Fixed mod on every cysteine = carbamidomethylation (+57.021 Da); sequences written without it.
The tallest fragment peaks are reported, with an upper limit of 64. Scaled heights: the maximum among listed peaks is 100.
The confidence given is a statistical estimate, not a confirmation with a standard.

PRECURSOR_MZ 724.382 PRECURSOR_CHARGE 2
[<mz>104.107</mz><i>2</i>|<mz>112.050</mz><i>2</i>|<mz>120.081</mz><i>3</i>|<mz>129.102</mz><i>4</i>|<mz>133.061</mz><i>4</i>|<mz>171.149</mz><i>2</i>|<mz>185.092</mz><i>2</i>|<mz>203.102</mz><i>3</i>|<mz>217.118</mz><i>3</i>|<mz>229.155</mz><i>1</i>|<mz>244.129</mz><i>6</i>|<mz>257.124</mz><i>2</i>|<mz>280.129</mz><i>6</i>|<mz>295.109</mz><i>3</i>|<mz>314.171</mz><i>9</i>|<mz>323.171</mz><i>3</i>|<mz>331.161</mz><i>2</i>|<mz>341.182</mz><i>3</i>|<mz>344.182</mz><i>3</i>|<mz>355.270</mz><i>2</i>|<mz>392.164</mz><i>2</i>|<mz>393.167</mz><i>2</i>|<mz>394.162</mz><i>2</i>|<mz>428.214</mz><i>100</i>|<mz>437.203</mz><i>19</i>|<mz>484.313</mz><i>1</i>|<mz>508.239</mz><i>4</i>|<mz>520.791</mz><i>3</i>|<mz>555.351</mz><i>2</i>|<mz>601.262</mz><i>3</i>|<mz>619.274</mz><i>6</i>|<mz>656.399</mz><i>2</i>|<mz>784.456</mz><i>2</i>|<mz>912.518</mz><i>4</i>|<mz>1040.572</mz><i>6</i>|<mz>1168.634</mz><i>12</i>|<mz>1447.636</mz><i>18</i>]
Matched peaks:
y1 +N	133.061
y2 +F	280.129
b3 +KLI	355.270
b4 +E	484.313
b5 +A	555.351
b6 +T	656.399
b7 +Q	784.456
b8 +Q	912.518
b9 +Q	1040.572
b9^2+	520.791
b10 +Q	1168.634
immonium F	120.081
Ranked matches:
- KLIEATQQQQFN: 99%
Backbone bonds with an ion: 9 of 11; From protein: Spectrin alpha chain (A0A913XIN2); Residues the ladder does not order: K1-I3

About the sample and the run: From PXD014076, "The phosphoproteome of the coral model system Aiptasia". Sample: Exaiptasia diaphana. Experimental condition: material: whole anemones; extract: TiO2 phosphopeptide enrichment after high pH fractionation. Proteins were digested with trypsin. Charge deconvolution was applied to those fragments whose charge was readable.